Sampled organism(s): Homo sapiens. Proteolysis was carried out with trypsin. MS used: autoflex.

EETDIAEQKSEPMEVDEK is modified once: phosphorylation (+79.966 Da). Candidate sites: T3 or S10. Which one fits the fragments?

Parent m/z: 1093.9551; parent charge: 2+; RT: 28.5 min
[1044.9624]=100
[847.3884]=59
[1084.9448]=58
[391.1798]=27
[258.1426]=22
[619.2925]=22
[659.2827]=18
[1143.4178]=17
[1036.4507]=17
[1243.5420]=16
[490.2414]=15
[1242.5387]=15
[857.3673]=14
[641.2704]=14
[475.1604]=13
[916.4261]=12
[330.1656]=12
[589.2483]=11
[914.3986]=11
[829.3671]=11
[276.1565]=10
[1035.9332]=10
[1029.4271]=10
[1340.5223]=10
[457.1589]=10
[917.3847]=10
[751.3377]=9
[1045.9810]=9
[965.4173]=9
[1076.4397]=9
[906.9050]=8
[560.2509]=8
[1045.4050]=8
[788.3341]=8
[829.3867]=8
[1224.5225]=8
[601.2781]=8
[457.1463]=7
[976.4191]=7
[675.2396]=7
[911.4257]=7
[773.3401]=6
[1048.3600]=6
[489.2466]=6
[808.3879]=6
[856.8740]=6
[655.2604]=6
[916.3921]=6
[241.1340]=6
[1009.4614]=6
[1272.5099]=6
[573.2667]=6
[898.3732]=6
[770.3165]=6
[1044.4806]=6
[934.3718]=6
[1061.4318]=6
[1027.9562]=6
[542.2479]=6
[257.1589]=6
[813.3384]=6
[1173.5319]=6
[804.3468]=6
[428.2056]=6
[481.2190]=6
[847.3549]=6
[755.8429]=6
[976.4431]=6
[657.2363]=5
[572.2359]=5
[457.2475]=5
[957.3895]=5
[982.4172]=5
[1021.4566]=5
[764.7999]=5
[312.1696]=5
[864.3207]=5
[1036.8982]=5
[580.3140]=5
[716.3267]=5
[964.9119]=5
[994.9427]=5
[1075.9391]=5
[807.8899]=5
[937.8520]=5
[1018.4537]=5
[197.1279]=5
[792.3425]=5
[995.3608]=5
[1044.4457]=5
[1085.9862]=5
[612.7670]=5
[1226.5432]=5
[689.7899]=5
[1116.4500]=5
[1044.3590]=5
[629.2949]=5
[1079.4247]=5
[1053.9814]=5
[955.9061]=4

The assignment to S10 agrees with b4 at 475.1604, b6 at 659.2827 and y9 at 1143.4178, while the assignment to T3 does not. Assigned site S10: EETDIAEQKS(+79.97)EPMEVDEK.

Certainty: 0.99
What each peak is:
257.1589: internal QK
258.1426: y2-H2O
276.1565: y2
330.1656: internal TDI
391.1798: y3
457.1589: b4-H2O
475.1604: b4
490.2414: y4
572.2359: internal PMEVD
601.2781: y5-H2O
619.2925: y5
641.2704: b6-H2O
659.2827: b6
751.3377: y13-H3PO4++
770.3165: b7-H2O
788.3341: b7
807.8899: y14-H3PO4++
808.3879: y14-H3PO4++ 13C
829.3671: y7-H2O
847.3884: y7
856.8740: y14++
898.3732: b8-H2O
914.3986: y15++
916.3921: b8
955.9061: y16-H2O++
964.9119: y16++
965.4173: y16++ 13C
976.4191: y8
1029.4271: y17++
1044.4806: b9
1044.9624: parent-H3PO4++
1084.9448: parent-H2O++
1143.4178: y9
1173.5319: y10-H3PO4
1242.5387: b11-H3PO4
1243.5420: b11-H3PO4 13C
1340.5223: b11